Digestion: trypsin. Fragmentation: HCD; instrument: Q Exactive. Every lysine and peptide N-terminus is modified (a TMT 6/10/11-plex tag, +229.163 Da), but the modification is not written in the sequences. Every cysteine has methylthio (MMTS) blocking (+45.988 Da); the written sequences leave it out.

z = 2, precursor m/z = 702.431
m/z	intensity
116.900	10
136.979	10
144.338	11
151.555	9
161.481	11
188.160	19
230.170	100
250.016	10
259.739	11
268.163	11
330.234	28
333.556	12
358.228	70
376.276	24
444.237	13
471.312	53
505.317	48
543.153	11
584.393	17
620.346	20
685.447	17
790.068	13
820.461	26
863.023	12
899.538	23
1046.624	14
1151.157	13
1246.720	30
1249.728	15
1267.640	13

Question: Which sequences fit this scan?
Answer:
1. QLITVDEK (prob. 99%)

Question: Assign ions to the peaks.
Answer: intact tag 230.170 | a1 330.234 | b1 358.228 | y1 376.276 | b2 471.312 | y2 505.317 | b3 584.393 | y3 620.346 | b4 685.447 | y5 820.461 | b6 899.538 | y7 1046.624

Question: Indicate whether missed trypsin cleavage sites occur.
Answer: The peptide contains none.